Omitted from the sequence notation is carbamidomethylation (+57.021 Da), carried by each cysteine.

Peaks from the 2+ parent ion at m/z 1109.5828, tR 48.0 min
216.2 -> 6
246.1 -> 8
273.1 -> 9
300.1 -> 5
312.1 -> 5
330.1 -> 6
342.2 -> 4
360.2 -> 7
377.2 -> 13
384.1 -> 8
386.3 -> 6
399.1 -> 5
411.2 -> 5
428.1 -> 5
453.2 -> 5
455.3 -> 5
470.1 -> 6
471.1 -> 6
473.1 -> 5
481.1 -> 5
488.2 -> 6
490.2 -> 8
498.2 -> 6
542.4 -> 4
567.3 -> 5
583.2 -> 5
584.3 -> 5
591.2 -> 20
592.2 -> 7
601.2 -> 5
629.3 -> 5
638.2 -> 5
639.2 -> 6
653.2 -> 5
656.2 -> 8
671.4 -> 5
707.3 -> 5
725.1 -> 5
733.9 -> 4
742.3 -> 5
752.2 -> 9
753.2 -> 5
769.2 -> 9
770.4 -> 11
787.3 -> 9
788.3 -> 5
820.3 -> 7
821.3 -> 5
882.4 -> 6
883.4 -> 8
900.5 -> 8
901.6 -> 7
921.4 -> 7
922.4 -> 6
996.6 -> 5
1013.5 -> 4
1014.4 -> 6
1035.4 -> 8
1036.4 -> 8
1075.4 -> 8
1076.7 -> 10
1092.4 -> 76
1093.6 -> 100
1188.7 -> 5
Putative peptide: ISANSQSVLLIGNTNDTIMAR, secure
PTMs: none | Chemical formula: C92H160N28O33S | Calculated monoisotopic mass: 2217.1423 Da | Precursor error: +3.9 ppm | Intensity explained: 41% | Bonds covered: 13 of 20 | Protein match: Putative ABC transporter substrate-binding lipoprotein YhfQ (yhfQ, C0SP94) | Residues: 184-204 | Taxon: Bacillus subtilis | Neutral mass: 2217.151 Da | Residues whose order the peaks leave open: I1-N4, S5-Q6, S7-V8, N15-D16, A20-R21
Assignments:
m/z 246.1: y2
m/z 377.2: y3
m/z 386.3: b4
m/z 455.3: b5-H2O
m/z 490.2: y4
m/z 583.2: b6-H2O
m/z 591.2: y5
m/z 592.2: y5 isotope
m/z 601.2: b6
m/z 769.2: b8-H2O
m/z 770.4: b8-NH3
m/z 787.3: b8
m/z 788.3: b8 isotope
m/z 820.3: y7
m/z 882.4: b9-H2O
m/z 883.4: b9-NH3
m/z 900.5: b9
m/z 921.4: y8
m/z 996.6: b10-NH3
m/z 1013.5: b10
m/z 1035.4: y9
m/z 1092.4: y10

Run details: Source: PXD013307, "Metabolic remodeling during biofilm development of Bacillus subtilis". The sample was obtained from Bacillus subtilis subsp. subtilis NCIB 3610 = ATCC 6051 = DSM 10. The sample: strain: NCIB 3610; material: pellicle biofilm cells; time: 32 h. The proteins had been digested by trypsin. For these spectra the fragmentation method was HCD. Fragment m/z values are accurate only to about 0.5.